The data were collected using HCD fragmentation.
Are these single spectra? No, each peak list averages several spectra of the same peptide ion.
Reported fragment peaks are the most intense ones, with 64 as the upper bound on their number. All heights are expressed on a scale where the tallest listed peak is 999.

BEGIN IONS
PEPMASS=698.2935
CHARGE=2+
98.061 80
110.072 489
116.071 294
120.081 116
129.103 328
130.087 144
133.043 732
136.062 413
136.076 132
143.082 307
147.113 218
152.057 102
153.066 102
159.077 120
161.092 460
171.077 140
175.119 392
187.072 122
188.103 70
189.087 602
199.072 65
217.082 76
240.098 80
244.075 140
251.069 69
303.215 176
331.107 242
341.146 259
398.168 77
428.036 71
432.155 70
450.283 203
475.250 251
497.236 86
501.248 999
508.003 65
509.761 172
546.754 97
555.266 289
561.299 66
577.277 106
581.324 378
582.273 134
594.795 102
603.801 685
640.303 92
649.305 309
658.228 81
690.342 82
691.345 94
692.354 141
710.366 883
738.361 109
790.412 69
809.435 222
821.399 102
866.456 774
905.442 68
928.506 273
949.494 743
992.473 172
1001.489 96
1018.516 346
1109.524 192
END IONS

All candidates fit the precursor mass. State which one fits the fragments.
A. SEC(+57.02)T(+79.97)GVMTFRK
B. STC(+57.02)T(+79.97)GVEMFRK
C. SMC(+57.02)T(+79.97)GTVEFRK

Option B.

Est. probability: 99%
Labelled peaks: 147.113 -> y1 | 303.215 -> y2 | 450.283 -> y3 | 581.324 -> y4 | 710.366 -> y5 | 809.435 -> y6 | 866.456 -> y7 | 189.087 -> b2 | 129.103 -> y1-H2O | 130.087 -> y1-NH3 | 692.354 -> y5-H2O | 949.494 -> y8-H3PO4 | 475.250 -> y8-H3PO4++ | 1109.524 -> y9-H3PO4 | 555.266 -> y9-H3PO4++ | 171.077 -> b2-H2O | 331.107 -> b3-H2O | 432.155 -> b4-H3PO4 | 161.092 -> a2 | 649.305 -> parent-H3PO4++ | 120.081 -> immonium F | 133.043 -> immonium C(cam)